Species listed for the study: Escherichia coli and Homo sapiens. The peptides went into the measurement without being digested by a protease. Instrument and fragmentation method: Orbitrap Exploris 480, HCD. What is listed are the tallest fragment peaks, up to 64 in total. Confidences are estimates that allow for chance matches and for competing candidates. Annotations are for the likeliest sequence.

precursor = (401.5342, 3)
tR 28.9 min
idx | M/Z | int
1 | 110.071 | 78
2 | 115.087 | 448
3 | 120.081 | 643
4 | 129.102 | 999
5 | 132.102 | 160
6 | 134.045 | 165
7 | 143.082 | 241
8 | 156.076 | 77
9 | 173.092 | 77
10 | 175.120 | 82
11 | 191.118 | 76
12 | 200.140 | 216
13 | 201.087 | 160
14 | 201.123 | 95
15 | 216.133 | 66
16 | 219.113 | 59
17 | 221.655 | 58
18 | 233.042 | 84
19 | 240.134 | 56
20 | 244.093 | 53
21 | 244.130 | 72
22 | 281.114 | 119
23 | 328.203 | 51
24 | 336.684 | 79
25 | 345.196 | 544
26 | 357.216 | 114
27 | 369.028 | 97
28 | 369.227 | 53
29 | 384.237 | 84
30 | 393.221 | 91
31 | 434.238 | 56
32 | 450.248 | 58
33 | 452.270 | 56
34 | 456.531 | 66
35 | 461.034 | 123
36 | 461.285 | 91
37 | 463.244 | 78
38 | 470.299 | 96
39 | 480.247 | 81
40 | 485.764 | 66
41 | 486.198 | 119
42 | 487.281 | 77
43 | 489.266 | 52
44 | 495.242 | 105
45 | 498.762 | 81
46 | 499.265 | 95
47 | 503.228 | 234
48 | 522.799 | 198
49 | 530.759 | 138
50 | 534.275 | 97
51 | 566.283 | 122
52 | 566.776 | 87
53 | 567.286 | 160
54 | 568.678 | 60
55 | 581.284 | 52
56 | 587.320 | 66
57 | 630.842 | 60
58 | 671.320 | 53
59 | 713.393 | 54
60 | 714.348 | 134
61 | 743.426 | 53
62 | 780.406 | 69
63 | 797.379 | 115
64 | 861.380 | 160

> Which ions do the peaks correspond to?
134.05 y1; 281.11 y2; 480.25 y4; 567.29 y5; 714.35 y6; 861.38 y7; 495.24 y8++; 530.76 y9++; 566.28 y10++; 143.08 b2; 797.38 y7-CH4SO; 463.24 y8-CH4SO++; 498.76 y9-CH4SO++; 115.09 a2; 434.24 int. FSKA; 120.08 imm(F); 499.27 y9-CH4SO++ isotope

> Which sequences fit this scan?
AAAKM[+15.9949]FSKAFD
Posterior probability: 0.99

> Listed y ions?
y1, y2, y4, y5, y6, y7, y8, y9 and y10.

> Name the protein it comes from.
ATP-citrate synthase (ACLY, P53396, Homo sapiens), residues 941 to 951.

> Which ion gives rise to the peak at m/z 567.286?
The ion at m/z 567.286 is y5, corresponding to the last 5 residues (SKAFD), charge 1+.

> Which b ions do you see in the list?
b2.